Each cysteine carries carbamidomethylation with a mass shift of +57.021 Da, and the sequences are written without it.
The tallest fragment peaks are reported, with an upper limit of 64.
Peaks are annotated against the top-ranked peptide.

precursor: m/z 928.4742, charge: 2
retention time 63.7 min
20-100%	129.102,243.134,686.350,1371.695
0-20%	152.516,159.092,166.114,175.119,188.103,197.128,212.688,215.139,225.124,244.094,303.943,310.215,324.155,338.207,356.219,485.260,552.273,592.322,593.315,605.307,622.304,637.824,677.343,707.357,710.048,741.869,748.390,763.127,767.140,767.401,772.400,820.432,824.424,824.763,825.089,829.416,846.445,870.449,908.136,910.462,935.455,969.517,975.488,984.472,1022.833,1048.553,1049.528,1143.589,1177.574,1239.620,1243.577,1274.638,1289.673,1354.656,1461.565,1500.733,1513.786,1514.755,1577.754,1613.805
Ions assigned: y1-H2O 129.102; a2 215.139; b2-H2O 225.124; b2 243.134; int(EPP) 324.155; b3-H2O 338.207; b3 356.219; b4 485.260; y5 592.322; y11++ 637.824; y12-H2O++ 677.343; y12++ 686.350; y6 707.357; y13-H2O++ 741.869; y7 820.432; y8 935.455; y9 1048.553; y10 1177.574; y11 1274.638; y12-NH3 1354.656; y12 1371.695; y13 1500.733; y14 1613.805
What it could be:
1) EILEPPEIDLDASMRK: 0.99
Molecular formula: C80H134N20O28S | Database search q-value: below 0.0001 | From protein: Titin (Ttn, A2ASS6) | Taxon: Mus musculus

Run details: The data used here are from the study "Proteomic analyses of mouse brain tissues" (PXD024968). The sample comes from Mus musculus. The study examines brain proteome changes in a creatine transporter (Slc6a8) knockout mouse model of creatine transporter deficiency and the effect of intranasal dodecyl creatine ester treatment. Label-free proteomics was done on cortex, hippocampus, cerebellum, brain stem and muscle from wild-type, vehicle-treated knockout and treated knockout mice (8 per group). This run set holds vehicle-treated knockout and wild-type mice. Digestion was done with trypsin. Fragmentation: HCD; instrument: Q Exactive HF.